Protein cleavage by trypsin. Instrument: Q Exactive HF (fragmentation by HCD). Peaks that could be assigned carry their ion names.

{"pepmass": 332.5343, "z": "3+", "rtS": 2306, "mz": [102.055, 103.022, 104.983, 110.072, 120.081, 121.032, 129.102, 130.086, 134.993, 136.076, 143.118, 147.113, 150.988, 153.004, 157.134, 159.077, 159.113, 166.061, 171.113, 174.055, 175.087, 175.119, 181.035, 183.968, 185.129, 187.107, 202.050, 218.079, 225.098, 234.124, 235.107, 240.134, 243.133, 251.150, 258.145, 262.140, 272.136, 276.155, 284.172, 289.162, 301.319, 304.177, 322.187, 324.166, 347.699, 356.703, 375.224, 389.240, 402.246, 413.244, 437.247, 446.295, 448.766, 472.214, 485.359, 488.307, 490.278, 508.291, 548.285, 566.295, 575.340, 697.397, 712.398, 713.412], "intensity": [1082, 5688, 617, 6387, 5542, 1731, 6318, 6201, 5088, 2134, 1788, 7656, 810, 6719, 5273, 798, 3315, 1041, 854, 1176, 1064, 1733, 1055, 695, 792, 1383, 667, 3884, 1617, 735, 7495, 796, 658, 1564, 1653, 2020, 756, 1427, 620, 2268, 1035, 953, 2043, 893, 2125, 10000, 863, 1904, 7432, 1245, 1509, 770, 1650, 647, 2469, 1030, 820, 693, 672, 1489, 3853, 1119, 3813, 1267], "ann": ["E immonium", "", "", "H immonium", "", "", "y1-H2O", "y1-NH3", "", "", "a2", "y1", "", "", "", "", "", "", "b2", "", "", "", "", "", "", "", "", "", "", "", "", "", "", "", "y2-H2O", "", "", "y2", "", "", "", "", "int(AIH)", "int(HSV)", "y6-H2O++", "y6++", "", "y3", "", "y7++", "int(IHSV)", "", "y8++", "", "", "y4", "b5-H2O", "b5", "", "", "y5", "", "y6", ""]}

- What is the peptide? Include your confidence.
  1. VAIHSVLEK (prob. 99%)

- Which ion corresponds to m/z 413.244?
  You are looking at y7++ at m/z 413.244, which corresponds to the last 7 residues (IHSVLEK), charge 2+.